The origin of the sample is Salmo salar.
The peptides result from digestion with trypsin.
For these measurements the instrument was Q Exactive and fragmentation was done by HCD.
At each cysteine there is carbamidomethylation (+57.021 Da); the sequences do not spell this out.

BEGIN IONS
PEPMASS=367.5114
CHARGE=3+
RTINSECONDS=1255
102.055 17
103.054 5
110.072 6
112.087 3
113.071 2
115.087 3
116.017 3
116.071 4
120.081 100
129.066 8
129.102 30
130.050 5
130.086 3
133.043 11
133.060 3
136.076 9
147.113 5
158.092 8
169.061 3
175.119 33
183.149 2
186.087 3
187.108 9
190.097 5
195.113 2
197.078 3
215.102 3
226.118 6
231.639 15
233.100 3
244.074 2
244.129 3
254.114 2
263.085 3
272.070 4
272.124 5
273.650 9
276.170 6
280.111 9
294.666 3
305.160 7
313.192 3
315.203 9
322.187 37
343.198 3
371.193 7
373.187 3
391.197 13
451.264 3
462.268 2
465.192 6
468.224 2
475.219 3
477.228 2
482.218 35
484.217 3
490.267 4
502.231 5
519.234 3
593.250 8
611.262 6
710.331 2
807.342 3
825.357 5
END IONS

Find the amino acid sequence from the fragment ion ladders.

The uncharged mass of the precursor at m/z 367.5114 (3+) is 1099.512 Da.

The y ladder begins at 19.018 (water plus a proton) and is read from the C-terminus:
y1 175.119: +156.101 = R
y2 322.187: +147.068 = F
y3 482.218: +160.031 = C(+57.02)
y4 611.262: +129.044 = E
y5 710.331: +99.069 = V
y6 825.357: +115.026 = D
Remainder from the last y ion to MH+: 275.16 = a gap that may be F + K (this step gives no order)

b ions in order from the N-terminus, measured from a proton (1.007):
b2 276.170: +275.163 = a gap that may be F + K (this step gives no order)
b3 391.197: +115.027 = D
b4 490.267: +99.070 = V

Putting the steps together: {275.163}DVECFR. This is not a full sequence.

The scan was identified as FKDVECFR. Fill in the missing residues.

275.163 Da is FK, whose residues add up to 275.163.
The whole peptide comes to 1099.512 Da, against 1099.512 measured.

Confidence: near certain, 99%
Fragment matches: immonium F 120.081, y2 322.187, y3 482.218, y1 175.119, immonium E 102.055, b3 391.197, immonium C(cam) 133.043, internal DV-CO 187.108, y4-H2O 593.250, y1-NH3 158.092, y2-NH3 305.160, b2 276.170, y4 611.262, y3-NH3 465.192, y6 825.357, b4 490.267, internal KD 244.129, y6-H2O 807.342, internal DV 215.102, b3-H2O 373.187, immonium R-NH3 112.087, y3-NH3 2+ 233.100, internal KDV 343.198, y5 710.331, a4 462.268, y7 2+ 477.228, y7-H2O 2+ 468.224